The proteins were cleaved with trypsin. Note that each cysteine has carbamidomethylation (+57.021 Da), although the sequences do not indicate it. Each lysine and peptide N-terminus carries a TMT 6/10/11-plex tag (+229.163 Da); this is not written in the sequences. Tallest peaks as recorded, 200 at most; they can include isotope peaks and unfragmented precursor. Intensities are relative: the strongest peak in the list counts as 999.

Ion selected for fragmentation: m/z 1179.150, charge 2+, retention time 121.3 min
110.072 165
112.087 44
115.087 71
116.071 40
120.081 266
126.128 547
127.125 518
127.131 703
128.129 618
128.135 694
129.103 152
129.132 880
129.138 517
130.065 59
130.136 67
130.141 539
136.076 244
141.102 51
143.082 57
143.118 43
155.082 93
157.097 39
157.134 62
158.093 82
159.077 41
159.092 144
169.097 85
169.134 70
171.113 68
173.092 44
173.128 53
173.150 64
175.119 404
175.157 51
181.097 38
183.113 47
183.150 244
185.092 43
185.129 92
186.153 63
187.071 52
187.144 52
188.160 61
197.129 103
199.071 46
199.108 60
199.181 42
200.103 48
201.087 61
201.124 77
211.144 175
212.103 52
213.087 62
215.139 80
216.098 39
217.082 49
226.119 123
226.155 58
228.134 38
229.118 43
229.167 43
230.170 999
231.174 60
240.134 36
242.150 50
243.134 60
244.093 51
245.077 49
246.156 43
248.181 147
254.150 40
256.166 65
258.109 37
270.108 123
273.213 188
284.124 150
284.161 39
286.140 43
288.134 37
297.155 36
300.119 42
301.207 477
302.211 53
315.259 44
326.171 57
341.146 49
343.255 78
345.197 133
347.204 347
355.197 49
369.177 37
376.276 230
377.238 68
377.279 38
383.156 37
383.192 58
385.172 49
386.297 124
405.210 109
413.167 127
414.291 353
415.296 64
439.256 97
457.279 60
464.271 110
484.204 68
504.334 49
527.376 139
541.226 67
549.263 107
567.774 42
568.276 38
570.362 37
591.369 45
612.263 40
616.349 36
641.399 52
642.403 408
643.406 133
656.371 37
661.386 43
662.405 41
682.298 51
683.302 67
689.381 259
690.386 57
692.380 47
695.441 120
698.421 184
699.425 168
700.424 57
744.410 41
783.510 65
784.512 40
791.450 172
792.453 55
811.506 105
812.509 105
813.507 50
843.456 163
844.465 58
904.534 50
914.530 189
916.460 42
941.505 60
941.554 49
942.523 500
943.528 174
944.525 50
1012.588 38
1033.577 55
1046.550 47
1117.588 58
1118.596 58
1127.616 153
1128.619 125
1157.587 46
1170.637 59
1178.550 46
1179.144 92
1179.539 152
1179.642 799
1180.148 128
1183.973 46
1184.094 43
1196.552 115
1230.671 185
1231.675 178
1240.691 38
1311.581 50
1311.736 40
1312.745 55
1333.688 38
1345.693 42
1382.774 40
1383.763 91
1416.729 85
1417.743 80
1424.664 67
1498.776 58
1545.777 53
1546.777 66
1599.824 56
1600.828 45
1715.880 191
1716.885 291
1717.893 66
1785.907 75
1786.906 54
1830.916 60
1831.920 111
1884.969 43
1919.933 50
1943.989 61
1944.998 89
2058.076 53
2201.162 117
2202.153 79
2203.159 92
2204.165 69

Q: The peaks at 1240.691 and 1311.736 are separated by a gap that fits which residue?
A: For a gap of 71.045, the match is alanine (A), with residue mass 71.037.

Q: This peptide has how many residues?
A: A total of 21 residues.

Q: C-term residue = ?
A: Arginine, symbol R.

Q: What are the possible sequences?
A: AILDGLEADIAALALESDTAR (prob. 99%)

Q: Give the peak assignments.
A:
112.087,imm. R-NH3
126.128,reporter ion
127.125,reporter ion
127.131,reporter ion
128.129,reporter ion
128.135,reporter ion
129.132,reporter ion
129.138,reporter ion
130.136,reporter ion
130.141,reporter ion
158.093,y(1)-NH3
175.119,y(1)
230.170,whole tag
231.174,whole tag M+1
246.156,y(2)
256.166,internal IAA
273.213,a(1)
286.140,internal LDG
301.207,b(1)
302.211,b(1) M+1
347.204,y(3)
386.297,a(2)
414.291,b(2)
415.296,b(2) M+1
527.376,b(3)
549.263,y(5)
642.403,b(4)
643.406,b(4) M+1
941.554,b(7)
1012.588,b(8)
1046.550,y(10)
1117.588,y(11)
1118.596,y(11) M+1
1127.616,b(9)
1128.619,b(9) M+1
1170.637,parent-NH3++
1179.144,parent++
1230.671,y(12)
1231.675,y(12) M+1
1240.691,b(10)
1311.736,b(11)
1312.745,b(11) M+1
1345.693,y(13)
1382.774,b(12)
1416.729,y(14)
1417.743,y(14) M+1
1545.777,y(15)
1546.777,y(15) M+1
1715.880,y(17)
1716.885,y(17) M+1
1717.893,y(17) M+2
1830.916,y(18)
1831.920,y(18) M+1
1943.989,y(19)
1944.998,y(19) M+1

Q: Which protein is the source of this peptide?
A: Thiosulphate-binding protein (Synpcc7942_1722, Q31MG7), residues 104 to 124.

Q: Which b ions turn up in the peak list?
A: b1, b2, b3, b4, b7, b8, b9, b10, b11 and b12.

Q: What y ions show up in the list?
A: y1, y2, y3, y5, y10, y11, y12, y13, y14, y15, y17, y18 and y19.